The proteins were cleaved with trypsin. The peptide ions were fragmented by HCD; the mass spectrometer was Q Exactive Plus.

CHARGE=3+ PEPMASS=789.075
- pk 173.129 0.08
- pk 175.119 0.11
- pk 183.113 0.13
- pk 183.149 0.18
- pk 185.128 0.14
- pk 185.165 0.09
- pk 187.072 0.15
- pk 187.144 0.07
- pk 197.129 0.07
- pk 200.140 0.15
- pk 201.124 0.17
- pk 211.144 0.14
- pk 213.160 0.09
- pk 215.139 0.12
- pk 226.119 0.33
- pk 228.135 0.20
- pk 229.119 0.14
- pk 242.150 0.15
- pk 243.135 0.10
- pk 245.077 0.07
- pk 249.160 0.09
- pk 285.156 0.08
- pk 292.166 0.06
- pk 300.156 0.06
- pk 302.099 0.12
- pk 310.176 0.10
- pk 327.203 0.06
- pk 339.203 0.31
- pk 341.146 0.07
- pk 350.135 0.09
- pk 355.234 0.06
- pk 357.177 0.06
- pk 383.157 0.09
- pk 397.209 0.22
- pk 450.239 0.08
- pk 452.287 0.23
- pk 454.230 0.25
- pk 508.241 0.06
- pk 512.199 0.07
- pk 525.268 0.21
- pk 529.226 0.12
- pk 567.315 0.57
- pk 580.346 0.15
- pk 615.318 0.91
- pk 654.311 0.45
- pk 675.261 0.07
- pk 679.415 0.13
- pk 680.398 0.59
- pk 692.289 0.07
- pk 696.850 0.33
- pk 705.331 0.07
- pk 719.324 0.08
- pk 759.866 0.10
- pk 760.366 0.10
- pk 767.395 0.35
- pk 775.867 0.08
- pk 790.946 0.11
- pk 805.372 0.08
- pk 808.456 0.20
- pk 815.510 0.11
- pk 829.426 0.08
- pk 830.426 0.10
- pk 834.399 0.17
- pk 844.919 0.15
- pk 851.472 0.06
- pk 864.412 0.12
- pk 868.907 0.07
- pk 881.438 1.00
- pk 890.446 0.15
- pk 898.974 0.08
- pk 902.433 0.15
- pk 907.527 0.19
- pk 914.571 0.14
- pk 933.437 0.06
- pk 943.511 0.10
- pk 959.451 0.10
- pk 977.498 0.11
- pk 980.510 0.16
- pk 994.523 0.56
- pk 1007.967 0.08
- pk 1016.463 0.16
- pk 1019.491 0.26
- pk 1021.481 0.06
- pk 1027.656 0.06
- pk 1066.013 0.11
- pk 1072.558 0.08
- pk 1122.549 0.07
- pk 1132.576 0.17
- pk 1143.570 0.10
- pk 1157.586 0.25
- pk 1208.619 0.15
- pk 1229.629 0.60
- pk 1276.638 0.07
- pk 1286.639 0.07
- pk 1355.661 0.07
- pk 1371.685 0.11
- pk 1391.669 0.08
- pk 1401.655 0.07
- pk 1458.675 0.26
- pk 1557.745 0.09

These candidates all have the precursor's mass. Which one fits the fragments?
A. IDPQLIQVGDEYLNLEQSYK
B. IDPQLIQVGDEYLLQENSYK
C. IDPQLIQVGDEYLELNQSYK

Pick A, IDPQLIQVGDEYLNLEQSYK.

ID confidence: 0.99
Fragment annotation:
- a2, 201.124
- b2, 229.119
- int(QVG), 285.156
- y2-H2O, 292.166
- int(GDE), 302.099
- y2, 310.176
- int(PQL), 339.203
- int(DPQ), 341.146
- int(QLI), 355.234
- int(NLE), 357.177
- y3, 397.209
- int(PQLI), 452.287
- b4, 454.230
- y4-NH3, 508.241
- y4, 525.268
- b5, 567.315
- int(PQLIQ), 580.346
- y5, 654.311
- int(PQLIQV), 679.415
- b6, 680.398
- y6, 767.395
- b7, 808.456
- y14-H2O^2+, 834.399
- y7-NH3, 864.412
- y7, 881.438
- b8, 907.527
- y8-NH3, 977.498
- y8, 994.523
- y9, 1157.586
- b11, 1208.619
- y10, 1286.639
- b12, 1371.685
- y11, 1401.655
- y12, 1458.675
- y13, 1557.745